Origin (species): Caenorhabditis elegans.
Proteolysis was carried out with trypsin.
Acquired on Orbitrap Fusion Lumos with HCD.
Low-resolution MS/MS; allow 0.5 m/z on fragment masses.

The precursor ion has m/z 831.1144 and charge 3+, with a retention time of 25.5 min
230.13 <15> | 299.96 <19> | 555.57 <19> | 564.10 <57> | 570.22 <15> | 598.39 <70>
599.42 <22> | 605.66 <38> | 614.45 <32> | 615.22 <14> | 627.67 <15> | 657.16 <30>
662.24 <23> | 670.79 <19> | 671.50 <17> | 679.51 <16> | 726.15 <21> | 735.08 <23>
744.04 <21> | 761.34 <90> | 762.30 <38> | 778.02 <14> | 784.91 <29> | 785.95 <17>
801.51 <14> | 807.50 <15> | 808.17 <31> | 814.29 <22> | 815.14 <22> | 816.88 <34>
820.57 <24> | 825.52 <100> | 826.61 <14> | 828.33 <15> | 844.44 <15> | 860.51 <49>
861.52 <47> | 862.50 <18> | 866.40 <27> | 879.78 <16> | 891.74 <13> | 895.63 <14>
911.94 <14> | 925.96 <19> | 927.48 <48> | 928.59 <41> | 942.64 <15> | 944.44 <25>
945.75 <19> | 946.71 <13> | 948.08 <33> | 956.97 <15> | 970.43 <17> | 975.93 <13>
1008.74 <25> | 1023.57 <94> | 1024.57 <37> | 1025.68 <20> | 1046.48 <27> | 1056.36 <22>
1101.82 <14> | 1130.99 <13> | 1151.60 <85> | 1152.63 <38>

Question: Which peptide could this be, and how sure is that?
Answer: TQIRGEELKATIQYVYPQTPR
Reliability: 99%

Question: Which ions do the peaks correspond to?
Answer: 825.52: parent-H2O^3+, 1023.57: y8, 761.34: y6, 1151.60: y9, 598.39: y5, 564.10: b10^2+, 860.51: y7, 927.48: b8, 1152.63: y9 13C, 762.30: y6 13C, 1024.57: y8 13C, 816.88: b14^2+, 614.45: b11^2+, 735.08: b13^2+, 599.42: y5 13C, 814.29: b7, 726.15: b13-H2O^2+, 670.79: b12^2+, 807.50: b14-H2O^2+, 230.13: b2, 1101.82: b19-H2O^2+

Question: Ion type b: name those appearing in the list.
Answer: b2, b7, b8, b10, b11, b12, b13 and b14.